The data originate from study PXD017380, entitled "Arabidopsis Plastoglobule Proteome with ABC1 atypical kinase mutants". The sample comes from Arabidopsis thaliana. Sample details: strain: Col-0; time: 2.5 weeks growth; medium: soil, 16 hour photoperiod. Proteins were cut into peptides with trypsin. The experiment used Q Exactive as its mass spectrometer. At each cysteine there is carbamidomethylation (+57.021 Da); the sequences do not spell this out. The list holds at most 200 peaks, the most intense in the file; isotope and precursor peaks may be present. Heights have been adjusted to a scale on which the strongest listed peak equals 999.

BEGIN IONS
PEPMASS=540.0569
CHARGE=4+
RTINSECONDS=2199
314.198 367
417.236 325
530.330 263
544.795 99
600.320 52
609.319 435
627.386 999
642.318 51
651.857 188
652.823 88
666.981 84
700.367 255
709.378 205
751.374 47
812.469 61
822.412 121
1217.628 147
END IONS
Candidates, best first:
#1 GVIKREEFEEISIPILER	0.90
Mods: none; Calculated mass: 2156.1841 Da; Error: +6.7 ppm; Share of listed intensity explained: 76%; Cleavages seen: 6 of 17; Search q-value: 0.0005; Observed mass: 2156.198 Da
Ions assigned:
- 530.330: y4
- 627.386: y5
- 314.198: y5++
- 812.469: b7
- 544.795: b9++
- 1217.628: b10
- 609.319: b10++
- 709.378: b12++
- 600.320: b10-H2O++
- 700.367: b12-H2O++